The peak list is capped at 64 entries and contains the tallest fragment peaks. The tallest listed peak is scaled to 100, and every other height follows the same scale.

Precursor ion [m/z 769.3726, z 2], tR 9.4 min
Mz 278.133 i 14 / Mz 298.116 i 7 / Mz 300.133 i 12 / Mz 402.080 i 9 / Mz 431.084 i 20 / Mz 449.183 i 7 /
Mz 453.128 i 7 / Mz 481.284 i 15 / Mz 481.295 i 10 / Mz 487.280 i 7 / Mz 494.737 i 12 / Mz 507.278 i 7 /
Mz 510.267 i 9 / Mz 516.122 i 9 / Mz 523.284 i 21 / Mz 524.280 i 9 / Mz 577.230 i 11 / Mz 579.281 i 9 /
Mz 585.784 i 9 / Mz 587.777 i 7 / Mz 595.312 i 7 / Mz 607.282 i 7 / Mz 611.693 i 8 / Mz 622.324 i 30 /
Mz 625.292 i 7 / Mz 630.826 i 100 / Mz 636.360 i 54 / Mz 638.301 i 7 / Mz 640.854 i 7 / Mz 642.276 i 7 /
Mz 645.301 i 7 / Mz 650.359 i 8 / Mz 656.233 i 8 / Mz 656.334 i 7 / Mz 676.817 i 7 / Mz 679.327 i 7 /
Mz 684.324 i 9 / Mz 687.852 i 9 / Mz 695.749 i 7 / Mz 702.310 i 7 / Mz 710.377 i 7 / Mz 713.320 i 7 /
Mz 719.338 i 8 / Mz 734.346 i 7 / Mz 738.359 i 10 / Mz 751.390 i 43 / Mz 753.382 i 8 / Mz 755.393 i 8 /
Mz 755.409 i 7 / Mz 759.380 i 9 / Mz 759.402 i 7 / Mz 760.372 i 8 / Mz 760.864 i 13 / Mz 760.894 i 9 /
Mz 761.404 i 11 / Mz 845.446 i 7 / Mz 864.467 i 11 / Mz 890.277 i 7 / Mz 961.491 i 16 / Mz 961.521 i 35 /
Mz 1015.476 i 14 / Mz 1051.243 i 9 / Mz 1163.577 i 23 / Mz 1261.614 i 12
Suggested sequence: YNPSDPIDIPNHR
Confidence: secure
PTMs: none | Precursor mass error: -0.9 ppm | Explained intensity: 41% | Cleavages seen: 8 of 12 | Protein's organism: Mus musculus
Peak annotations:
Mz 278.133 i 14 ann unassigned / Mz 298.116 i 7 ann unassigned / Mz 300.133 i 12 ann unassigned / Mz 402.080 i 9 ann unassigned / Mz 431.084 i 20 ann unassigned / Mz 449.183 i 7 ann unassigned /
Mz 453.128 i 7 ann unassigned / Mz 481.284 i 15 ann unassigned / Mz 481.295 i 10 ann unassigned / Mz 487.280 i 7 ann unassigned / Mz 494.737 i 12 ann unassigned / Mz 507.278 i 7 ann unassigned /
Mz 510.267 i 9 ann unassigned / Mz 516.122 i 9 ann unassigned / Mz 523.284 i 21 ann unassigned / Mz 524.280 i 9 ann unassigned / Mz 577.230 i 11 ann b5 / Mz 579.281 i 9 ann unassigned /
Mz 585.784 i 9 ann unassigned / Mz 587.777 i 7 ann unassigned / Mz 595.312 i 7 ann unassigned / Mz 607.282 i 7 ann unassigned / Mz 611.693 i 8 ann unassigned / Mz 622.324 i 30 ann unassigned /
Mz 625.292 i 7 ann unassigned / Mz 630.826 i 100 ann y11++ / Mz 636.360 i 54 ann y5 / Mz 638.301 i 7 ann unassigned / Mz 640.854 i 7 ann unassigned / Mz 642.276 i 7 ann unassigned /
Mz 645.301 i 7 ann unassigned / Mz 650.359 i 8 ann unassigned / Mz 656.233 i 8 ann unassigned / Mz 656.334 i 7 ann unassigned / Mz 676.817 i 7 ann unassigned / Mz 679.327 i 7 ann y12-NH3++ /
Mz 684.324 i 9 ann unassigned / Mz 687.852 i 9 ann y12++ / Mz 695.749 i 7 ann unassigned / Mz 702.310 i 7 ann unassigned / Mz 710.377 i 7 ann unassigned / Mz 713.320 i 7 ann unassigned /
Mz 719.338 i 8 ann unassigned / Mz 734.346 i 7 ann y6-NH3 / Mz 738.359 i 10 ann unassigned / Mz 751.390 i 43 ann y6 / Mz 753.382 i 8 ann unassigned / Mz 755.393 i 8 ann unassigned /
Mz 755.409 i 7 ann unassigned / Mz 759.380 i 9 ann unassigned / Mz 759.402 i 7 ann unassigned / Mz 760.372 i 8 ann parent-H2O++ / Mz 760.864 i 13 ann parent-NH3++ / Mz 760.894 i 9 ann unassigned /
Mz 761.404 i 11 ann unassigned / Mz 845.446 i 7 ann unassigned / Mz 864.467 i 11 ann y7 / Mz 890.277 i 7 ann unassigned / Mz 961.491 i 16 ann unassigned / Mz 961.521 i 35 ann y8 /
Mz 1015.476 i 14 ann b9 / Mz 1051.243 i 9 ann unassigned / Mz 1163.577 i 23 ann y10 / Mz 1261.614 i 12 ann unassigned

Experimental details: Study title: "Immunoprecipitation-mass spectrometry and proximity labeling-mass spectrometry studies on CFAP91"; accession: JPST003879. Species: Mus musculus. Recorded for this sample: method: nanoLC-MS/MS, timsTOF Pro. Proteins were digested with trypsin.